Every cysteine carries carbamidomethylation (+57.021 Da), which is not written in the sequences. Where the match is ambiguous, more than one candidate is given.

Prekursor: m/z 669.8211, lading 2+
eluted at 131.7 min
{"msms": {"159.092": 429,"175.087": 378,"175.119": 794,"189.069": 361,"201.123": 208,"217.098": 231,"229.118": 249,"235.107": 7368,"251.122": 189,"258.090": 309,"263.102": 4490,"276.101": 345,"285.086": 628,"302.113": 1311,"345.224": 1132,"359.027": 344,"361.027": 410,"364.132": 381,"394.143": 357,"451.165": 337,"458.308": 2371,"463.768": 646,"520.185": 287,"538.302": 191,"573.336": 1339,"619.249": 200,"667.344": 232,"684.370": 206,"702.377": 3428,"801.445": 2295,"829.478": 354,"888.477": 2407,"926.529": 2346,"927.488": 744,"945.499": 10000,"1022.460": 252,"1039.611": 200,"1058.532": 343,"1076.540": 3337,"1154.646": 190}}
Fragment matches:
m/z 945.499: y(9)
m/z 235.107: a(2)
m/z 263.102: b(2)
m/z 702.377: y(6)
m/z 1076.540: y(10)
m/z 888.477: y(8)
m/z 458.308: y(4)
m/z 801.445: y(7)
m/z 573.336: y(5)
m/z 345.224: y(3)
m/z 175.119: y(1)
m/z 927.488: y(9)-H2O
m/z 189.069: internal MG
m/z 394.143: b(3)
m/z 276.101: internal MGS
m/z 1058.532: y(10)-H2O
m/z 451.165: b(4)
m/z 258.090: internal MGS-H2O
m/z 520.185: b(5)-H2O
m/z 229.118: internal VE
m/z 201.123: internal VE-CO
m/z 684.370: y(6)-H2O
m/z 619.249: b(6)-H2O
Possible sequences:
1. DFMGSVEDIGLR	99%
PTMs: none
Formula: C57H91N15O20S
Theoretical neutral mass: 1337.6286 Da
Explained intensity: 83%
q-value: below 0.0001
Protein match: Uncharacterized MscS family protein aq_812 (aq_812, O66994)

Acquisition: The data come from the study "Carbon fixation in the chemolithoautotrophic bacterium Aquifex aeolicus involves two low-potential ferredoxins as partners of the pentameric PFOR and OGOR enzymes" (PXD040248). Organism of origin: Aquifex aeolicus. Recorded for this sample: strain: VF5; material: cells; medium: SME mineral medium with thiosulfate under H2/CO2; time: late exponential phase; extract: total protein extract (5% SDS), S-Trap digestion. Proteins were subjected to digestion with trypsin. MS2 spectra: HCD, acquired on Q Exactive.